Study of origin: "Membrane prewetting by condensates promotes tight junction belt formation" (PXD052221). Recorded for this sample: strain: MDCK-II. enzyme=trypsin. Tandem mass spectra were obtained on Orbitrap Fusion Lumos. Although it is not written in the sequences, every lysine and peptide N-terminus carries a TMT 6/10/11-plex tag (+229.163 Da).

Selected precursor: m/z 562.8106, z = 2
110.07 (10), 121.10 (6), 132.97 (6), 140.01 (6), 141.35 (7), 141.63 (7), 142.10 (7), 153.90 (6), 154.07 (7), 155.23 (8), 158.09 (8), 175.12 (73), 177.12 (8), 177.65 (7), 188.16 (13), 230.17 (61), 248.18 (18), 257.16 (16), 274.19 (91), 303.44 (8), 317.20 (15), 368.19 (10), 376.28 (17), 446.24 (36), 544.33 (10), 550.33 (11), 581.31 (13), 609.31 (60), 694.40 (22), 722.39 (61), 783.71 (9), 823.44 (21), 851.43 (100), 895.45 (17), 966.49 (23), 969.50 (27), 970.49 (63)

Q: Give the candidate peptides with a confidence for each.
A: {"SEYLEVR": "98%"}

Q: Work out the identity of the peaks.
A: 851.43 is b5+; 274.19 is y2+; 175.12 is y1+; 230.17 is tag ion; 722.39 is b4+; 609.31 is b3+; 446.24 is b2+; 694.40 is a4+; 823.44 is a5+; 257.16 is y2-NH3+; 317.20 is b1+; 581.31 is a3+; 158.09 is y1-NH3+

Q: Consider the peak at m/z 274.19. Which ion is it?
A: The signal at m/z 274.19 is annotated y2+: the last 2 residues (VR), charge 1+.

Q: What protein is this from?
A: DNA polymerase (POLA1, A0A8C0S7U0), residues 456 to 462.

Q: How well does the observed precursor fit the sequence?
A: m/z calculated: 562.8111. Resulting error: -0.9 ppm.

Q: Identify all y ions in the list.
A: y1 and y2.